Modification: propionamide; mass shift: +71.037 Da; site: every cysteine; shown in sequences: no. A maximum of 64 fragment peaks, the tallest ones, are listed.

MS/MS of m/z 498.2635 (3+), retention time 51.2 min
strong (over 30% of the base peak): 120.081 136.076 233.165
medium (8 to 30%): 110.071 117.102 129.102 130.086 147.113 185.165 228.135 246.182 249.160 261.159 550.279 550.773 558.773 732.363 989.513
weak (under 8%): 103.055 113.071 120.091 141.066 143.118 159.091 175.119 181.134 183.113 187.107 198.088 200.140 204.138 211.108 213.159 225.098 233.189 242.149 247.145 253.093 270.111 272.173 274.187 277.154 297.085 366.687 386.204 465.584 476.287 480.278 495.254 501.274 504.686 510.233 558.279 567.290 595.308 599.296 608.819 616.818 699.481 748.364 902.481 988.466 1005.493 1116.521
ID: unidentified

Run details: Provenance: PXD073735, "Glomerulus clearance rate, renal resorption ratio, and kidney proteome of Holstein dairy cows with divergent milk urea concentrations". Sampled organism(s): Bos taurus. The study asks why Holstein dairy cows with high milk urea concentrations have lower renal clearance of urea, uric acid and creatinine. It compares renal clearance and the kidney cortex and medulla proteome of 9 high-milk-urea cows with 9 low-milk-urea cows kept on the same diet. Experimental condition: strain: German Holstein; material: kidney cortex and medulla; medium: total mixed ration, 15% crude protein. Cleaved with trypsin. The instrument used was Q Exactive HF.